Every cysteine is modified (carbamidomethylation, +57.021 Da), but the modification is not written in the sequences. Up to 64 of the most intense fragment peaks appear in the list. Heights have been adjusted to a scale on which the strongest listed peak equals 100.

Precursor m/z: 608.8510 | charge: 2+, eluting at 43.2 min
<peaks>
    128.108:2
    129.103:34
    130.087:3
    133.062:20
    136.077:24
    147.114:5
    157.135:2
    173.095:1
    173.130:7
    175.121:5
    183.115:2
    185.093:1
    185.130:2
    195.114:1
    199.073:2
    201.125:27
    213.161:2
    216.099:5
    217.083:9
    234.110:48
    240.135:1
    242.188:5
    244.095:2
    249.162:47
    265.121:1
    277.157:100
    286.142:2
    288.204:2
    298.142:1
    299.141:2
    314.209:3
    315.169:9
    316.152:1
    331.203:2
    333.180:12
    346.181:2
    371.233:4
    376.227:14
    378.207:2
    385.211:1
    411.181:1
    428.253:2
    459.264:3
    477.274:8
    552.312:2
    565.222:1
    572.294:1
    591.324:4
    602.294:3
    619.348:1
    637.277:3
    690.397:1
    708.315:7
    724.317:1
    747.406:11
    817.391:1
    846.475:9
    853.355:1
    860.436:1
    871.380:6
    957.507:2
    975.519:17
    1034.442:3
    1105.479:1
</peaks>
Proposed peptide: LKEVGATTELR (prob. 0.90)
Modified residues: none
Formula: C52H93N15O18
Explained intensity: 11%
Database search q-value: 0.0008
Protein: Peptidase M20 dimerisation domain-containing protein (A0A8R2APB7)
Protein's organism: Bombyx mori
Order not shown by the fragments: G5-A6, T7-E9
Fragment assignments:
mz,ion
975.519,y(9)
747.406,y(7)
846.475,y(8)
242.188,b(2)
175.121,y(1)
371.233,b(3)
288.204,y(2)
552.312,y(10)++
957.507,y(9)-H2O
619.348,y(5)
Another precursor seems to contribute: LAYYASQSCR [z=2] - b(2) 185.130, y(5) 637.277, y(6) 708.315, y(7) 871.380, y(8) 1034.442, y(9) 1105.479

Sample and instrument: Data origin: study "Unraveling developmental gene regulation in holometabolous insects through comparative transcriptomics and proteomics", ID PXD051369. Biological source: Bombyx mori. Sample conditions: material: whole animal; time: egg, freshly laid (white); stage: egg. Peptides were produced with trypsin as the protease. Which instrument and fragmentation? Orbitrap Exploris 480 and HCD.